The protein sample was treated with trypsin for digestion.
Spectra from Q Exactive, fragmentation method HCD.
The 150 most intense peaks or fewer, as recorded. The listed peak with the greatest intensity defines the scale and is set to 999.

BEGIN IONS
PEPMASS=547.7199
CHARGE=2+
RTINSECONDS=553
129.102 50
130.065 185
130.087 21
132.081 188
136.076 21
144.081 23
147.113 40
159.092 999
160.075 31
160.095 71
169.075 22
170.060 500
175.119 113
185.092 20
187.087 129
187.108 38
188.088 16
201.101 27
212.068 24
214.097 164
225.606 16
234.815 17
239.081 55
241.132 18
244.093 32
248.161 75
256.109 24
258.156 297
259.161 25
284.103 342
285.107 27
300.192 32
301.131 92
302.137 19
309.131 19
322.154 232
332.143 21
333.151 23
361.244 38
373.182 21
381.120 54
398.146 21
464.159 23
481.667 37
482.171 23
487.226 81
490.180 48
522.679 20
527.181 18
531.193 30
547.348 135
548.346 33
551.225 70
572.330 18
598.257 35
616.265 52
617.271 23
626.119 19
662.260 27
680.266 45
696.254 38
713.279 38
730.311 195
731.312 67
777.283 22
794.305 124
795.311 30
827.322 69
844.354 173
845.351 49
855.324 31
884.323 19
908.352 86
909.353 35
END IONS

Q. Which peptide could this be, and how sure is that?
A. WNNENDM(+15.99)R
Confidence: 0.99

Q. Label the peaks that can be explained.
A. 159.092 = Imm-W | 284.103 = b2-NH3 | 258.156 = y2-CH4SO | 322.154 = y2 | 730.311 = y6-CH4SO | 844.354 = y7-CH4SO | 794.305 = y6 | 175.119 = y1 | 301.131 = b2 | 908.352 = y7 | 487.226 = y4-CH4SO | 160.095 = Imm-W isotope | 551.225 = y4 | 731.312 = y6-CH4SO isotope | 616.265 = y5-CH4SO | 845.351 = y7-CH4SO isotope | 680.266 = y5 | 909.353 = y7 isotope | 244.093 = NE internal | 795.311 = y6 isotope | 285.107 = b2-NH3 isotope | 662.260 = y5-H2O | 259.161 = y2-CH4SO isotope | 617.271 = y5-CH4SO isotope | 777.283 = y6-NH3 | 373.182 = y3-CH4SO | 398.146 = b3-NH3 | 302.137 = b2 isotope